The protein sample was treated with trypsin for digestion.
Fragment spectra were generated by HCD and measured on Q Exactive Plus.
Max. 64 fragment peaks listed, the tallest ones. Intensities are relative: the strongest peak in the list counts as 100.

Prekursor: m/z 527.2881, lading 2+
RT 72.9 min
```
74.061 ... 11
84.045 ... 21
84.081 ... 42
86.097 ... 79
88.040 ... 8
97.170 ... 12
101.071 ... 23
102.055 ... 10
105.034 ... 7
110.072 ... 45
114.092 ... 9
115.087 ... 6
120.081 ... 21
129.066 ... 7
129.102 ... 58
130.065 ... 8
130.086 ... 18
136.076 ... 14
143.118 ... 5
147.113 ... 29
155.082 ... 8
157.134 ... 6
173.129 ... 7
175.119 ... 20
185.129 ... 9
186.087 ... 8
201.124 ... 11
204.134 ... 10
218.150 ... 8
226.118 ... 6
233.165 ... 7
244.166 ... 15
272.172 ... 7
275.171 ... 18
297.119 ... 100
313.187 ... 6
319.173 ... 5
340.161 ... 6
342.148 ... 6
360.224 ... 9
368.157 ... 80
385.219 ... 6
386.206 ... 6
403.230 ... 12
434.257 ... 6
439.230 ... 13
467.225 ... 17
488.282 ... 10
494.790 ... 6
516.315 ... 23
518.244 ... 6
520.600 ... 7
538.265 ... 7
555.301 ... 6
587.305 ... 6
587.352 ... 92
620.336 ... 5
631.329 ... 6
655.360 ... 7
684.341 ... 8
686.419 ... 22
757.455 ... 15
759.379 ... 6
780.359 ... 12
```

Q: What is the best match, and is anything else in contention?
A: [-17.0265]-QGQAVAIQAGK
Certainty: very strong
Competing matches: nothing close

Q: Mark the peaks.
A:
147.113 → y1 +K
204.134 → y2 +G
275.171 → y3 +A
403.230 → y4 +Q
516.315 → y5 +I
587.352 → y6 +A
686.419 → y7 +V
757.455 → y8 +A
297.119 → b3 +[-17.0265]-QGQ
368.157 → b4 +A
467.225 → b5 +V
538.265 → b6 +A
129.102 → y1-H2O
130.086 → y1-NH3
385.219 → y4-H2O
386.206 → y4-NH3
84.045 → a1
340.161 → a4
439.230 → a5
129.066 → internal AG
157.134 → internal AI-CO
185.129 → internal AI
186.087 → internal GQ
313.187 → internal AIQ
84.081 → imm K-NH3
86.097 → imm L/I
101.071 → imm Q

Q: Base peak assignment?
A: The peak at m/z 297.119 is the ion b3, which here means the first 3 residues (QGQ), charge 1+.

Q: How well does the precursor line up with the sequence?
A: From the calculated m/z, 527.2880, an error of +0.2 ppm follows.